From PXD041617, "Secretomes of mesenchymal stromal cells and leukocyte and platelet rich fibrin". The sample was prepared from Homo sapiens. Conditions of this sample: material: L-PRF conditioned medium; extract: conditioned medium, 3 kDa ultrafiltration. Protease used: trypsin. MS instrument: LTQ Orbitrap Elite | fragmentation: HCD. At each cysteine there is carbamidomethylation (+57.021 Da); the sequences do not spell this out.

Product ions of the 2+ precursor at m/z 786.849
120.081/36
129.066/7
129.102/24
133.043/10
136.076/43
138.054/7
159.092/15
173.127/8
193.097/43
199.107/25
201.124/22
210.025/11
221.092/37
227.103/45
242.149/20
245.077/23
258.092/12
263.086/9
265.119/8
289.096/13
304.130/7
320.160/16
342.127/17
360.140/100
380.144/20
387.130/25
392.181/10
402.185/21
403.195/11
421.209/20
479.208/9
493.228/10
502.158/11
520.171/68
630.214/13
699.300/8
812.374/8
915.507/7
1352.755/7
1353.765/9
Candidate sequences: {"GYVTYDILQCPED": "99%"}
Modified residues: only the fixed ones
Calculated mass: 1571.6814 Da
Intensity explained: 81%
Bond coverage: 8 of 12
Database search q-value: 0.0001
Species: Homo sapiens
Cleavage: one end was not made by the enzyme
Stretches of unproven order: G1-Y2, Y5-D6, L8-Q9, E12-D13
Labelled peaks: {"263.086": "y2", "360.140": "y3", "520.171": "y4", "221.092": "b2", "320.160": "b3", "421.209": "b4", "699.300": "b6", "812.374": "b7", "245.077": "y2-H2O", "342.127": "y3-H2O", "502.158": "y4-H2O", "630.214": "y5-H2O", "403.195": "b4-H2O", "193.097": "a2", "173.127": "int(VT-CO)", "199.107": "int(PE-CO)", "201.124": "int(VT)", "227.103": "int(PE)", "242.149": "int(LQ)", "258.092": "int(CP)", "265.119": "int(TY)", "289.096": "int(QC)", "380.144": "int(TYD)", "387.130": "int(CPE)", "392.181": "int(YDI)", "493.228": "int(TYDI)", "133.043": "imm(C(cam))", "136.076": "imm(Y)"}